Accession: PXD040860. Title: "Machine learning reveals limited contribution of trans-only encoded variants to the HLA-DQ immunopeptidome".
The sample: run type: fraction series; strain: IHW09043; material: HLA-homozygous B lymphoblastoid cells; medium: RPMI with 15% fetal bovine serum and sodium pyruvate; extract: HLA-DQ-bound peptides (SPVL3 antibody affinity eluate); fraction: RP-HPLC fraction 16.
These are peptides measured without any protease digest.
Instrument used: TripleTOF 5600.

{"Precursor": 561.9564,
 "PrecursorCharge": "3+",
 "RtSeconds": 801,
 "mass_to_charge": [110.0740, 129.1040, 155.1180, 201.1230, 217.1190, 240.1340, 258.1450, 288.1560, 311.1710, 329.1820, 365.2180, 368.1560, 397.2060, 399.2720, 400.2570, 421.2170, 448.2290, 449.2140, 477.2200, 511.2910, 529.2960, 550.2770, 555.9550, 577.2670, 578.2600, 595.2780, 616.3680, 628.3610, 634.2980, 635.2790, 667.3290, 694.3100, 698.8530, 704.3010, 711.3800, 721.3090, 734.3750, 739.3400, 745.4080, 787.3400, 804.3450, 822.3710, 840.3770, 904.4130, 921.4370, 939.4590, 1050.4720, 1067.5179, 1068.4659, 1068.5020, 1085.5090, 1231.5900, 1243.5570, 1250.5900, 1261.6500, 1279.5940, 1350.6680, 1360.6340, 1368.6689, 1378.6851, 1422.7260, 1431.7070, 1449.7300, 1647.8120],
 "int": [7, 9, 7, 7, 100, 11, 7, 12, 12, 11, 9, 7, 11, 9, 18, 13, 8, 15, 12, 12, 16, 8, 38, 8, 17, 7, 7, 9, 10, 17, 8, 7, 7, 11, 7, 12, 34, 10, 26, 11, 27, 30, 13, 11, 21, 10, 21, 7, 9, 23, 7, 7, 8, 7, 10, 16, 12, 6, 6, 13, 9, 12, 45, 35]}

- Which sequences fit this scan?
  QVTHEGSTVEKTVAPT (firm)

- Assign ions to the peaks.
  {"110.0740": "imm H", "201.1230": "VT internal", "217.1190": "y2", "240.1340": "EK-H2O internal", "258.1450": "EK internal", "288.1560": "y3", "311.1710": "b3-H2O", "329.1820": "b3", "368.1560": "THE internal", "400.2570": "KTVA internal", "448.2290": "b4-H2O", "449.2140": "b4-NH3", "555.9550": "parent-H2O 3+", "577.2670": "b5-H2O", "578.2600": "b5-NH3", "595.2780": "b5", "616.3680": "y6", "634.2980": "b6-H2O", "635.2790": "b6-NH3", "698.8530": "b13 2+", "734.3750": "b14 2+", "739.3400": "b7", "745.4080": "y7", "822.3710": "b8-H2O", "840.3770": "b8", "921.4370": "b9-H2O", "939.4590": "b9", "1050.4720": "b10-H2O", "1068.5020": "b10", "1378.6851": "b13-H2O", "1449.7300": "b14-H2O"}

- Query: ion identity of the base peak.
  mz=217.1190; ion=y2; description=the last 2 residues (PT), charge 1+

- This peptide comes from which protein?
  Immunoglobulin lambda-1 light chain (P0DOX8), residues 198 to 213 (shared; other genes: 4).

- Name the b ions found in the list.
  b3, b5, b7, b8, b9, b10, b13 and b14.

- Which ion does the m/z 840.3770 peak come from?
  mz=840.3770; ion=b8; description=the first 8 residues (QVTHEGST), charge 1+